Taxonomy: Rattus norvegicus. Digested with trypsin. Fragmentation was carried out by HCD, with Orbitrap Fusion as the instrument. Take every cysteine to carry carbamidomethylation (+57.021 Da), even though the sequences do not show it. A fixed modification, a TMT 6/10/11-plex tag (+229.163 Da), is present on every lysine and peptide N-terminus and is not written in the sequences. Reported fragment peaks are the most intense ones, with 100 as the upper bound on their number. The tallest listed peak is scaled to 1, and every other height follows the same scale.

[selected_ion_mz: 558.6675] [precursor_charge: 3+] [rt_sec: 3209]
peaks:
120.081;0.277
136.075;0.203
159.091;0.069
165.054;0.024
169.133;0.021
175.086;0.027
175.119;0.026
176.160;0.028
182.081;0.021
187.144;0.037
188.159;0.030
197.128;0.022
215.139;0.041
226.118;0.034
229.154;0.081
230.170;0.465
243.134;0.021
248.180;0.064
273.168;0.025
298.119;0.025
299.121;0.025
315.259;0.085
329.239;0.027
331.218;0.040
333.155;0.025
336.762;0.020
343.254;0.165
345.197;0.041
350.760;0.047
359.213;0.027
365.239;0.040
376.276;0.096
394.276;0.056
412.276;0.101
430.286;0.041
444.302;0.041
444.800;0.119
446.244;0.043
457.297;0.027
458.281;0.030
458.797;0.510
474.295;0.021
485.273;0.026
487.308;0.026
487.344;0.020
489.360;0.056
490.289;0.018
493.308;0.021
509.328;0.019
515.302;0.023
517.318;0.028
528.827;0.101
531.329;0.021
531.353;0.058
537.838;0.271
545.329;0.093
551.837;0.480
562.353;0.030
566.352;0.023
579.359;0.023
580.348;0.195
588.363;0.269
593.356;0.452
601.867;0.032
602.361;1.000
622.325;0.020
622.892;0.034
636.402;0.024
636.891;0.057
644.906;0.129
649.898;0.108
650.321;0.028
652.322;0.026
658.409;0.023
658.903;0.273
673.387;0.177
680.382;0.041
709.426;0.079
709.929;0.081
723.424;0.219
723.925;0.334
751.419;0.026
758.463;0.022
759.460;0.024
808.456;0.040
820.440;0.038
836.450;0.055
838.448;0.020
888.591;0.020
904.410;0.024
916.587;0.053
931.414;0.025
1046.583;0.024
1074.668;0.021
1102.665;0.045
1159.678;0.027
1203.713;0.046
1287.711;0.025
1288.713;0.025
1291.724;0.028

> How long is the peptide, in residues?
Its length is 10 residues.

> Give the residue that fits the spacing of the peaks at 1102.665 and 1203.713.
They sit 101.048 apart, and that matches threonine (T) (residue mass 101.048).

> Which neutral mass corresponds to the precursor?
The calculation (m/z − 1.00728) × 3 returns 1672.981 Da.

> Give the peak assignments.
229.154 y(2); 343.254 b(1); 350.760 b(2)^2+; 394.276 b(3)^2+; 916.587 b(4); 458.797 b(4)^2+; 1102.665 b(5); 551.837 b(5)^2+; 1203.713 b(6); 602.361 b(6)^2+; 658.903 b(7)^2+; 723.424 b(8)^2+; 593.356 b(6)-H2O^2+; 649.898 b(7)-H2O^2+; 315.259 a(1); 888.591 a(4); 1074.668 a(5); 187.144 internal TL-CO; 197.128 internal TL-H2O; 215.139 internal TL; 243.134 internal LE; 159.091 immonium W; 230.170 whole tag; 723.925 b(8)^2+ 13C

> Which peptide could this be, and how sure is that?
IKSEWTLELP
Reliability: very high, 99%